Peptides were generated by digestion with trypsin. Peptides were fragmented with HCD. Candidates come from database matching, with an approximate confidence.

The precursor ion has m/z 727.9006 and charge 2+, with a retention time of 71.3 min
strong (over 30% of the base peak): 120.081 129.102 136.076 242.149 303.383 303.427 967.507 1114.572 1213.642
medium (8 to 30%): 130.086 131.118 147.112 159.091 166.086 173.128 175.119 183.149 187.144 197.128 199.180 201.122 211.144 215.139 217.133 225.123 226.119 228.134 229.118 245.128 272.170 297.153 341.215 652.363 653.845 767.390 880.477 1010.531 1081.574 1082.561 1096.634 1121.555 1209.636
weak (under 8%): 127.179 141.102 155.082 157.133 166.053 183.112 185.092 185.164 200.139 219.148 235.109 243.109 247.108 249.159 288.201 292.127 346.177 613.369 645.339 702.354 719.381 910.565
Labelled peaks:
147.112,y1 +K
652.363,y6
767.390,y7 +D
880.477,y8 +L
967.507,y9 +S
1114.572,y10 +F
1213.642,y11 +V
242.149,b2 +IQ
341.215,b3 +V
129.102,y1-H2O
130.086,y1-NH3
225.123,b2-NH3
719.381,prec-NH3++
292.127,GSF internal
120.081,Imm-F
Leading candidate: IQVFSLDGSFLTK (prob. 0.99)
Modified residues: none
Chemical formula: C68H107N15O20
Calculated monoisotopic mass: 1453.7817 Da
Precursor mass error: +3.4 ppm
Cleavages seen: 7 of 12
Measured neutral mass: 1453.787 Da
Order not shown by the fragments: I1-Q2, G8-T12